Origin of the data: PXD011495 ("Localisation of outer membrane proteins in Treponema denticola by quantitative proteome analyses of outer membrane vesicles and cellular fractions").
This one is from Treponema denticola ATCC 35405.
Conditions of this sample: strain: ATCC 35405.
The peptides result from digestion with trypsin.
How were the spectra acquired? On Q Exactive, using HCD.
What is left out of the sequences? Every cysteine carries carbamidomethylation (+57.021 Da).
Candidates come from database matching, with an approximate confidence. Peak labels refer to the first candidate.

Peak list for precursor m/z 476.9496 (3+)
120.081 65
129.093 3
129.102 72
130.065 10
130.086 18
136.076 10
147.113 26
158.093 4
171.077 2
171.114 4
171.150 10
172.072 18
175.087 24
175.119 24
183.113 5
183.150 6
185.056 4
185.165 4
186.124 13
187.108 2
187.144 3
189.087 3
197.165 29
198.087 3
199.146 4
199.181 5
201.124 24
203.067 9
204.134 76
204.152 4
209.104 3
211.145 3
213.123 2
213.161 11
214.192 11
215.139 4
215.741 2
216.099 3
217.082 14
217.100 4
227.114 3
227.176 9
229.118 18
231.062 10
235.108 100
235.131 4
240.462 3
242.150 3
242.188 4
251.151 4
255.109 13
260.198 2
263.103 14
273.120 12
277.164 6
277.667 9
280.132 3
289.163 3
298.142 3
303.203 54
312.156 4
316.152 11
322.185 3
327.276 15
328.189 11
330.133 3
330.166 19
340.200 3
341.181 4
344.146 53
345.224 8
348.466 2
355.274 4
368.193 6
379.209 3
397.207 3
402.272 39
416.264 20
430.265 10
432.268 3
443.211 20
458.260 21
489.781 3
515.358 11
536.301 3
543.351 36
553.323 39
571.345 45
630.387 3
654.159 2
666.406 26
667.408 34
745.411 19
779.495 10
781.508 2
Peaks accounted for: y1 +K at 147.113, y2 +G at 204.134, y3 +V at 303.203, y4 +V at 402.272, y5 +I at 515.358, y6 +D at 630.387, y7 +D at 745.411, b2 +KI at 242.188, b4 +SE at 458.260, b5 +L at 571.345, y1-H2O at 129.102, y1-NH3 at 130.086, y2-H2O at 186.124, y2-NH3 at 187.108, b5-NH3^2+ at 277.667, b6-NH3 at 667.408, a2 at 214.192, a4 at 430.265, a5 at 543.351, int ISE-H2O at 312.156, int DIV at 328.189, int ISE at 330.166, int IDD at 344.146, int DDIV at 443.211
Proposed sequence: KISELIDDIVVGK (firm, 99%)
Mods: none
Molecular formula: C64H113N15O21
Calculated mass: 1427.8235 Da
Error: +2.4 ppm
Cleavages seen: 10 of 12
Precursor neutral mass: 1427.827 Da
Likely co-fragmented peptide: DFLGNTILHAAVR/3 at m/z 476.27, with y1 at 175.119, b2 at 263.103, y3 at 345.224, y4 at 416.264, y5 at 553.323, y6 at 666.406, y7 at 779.495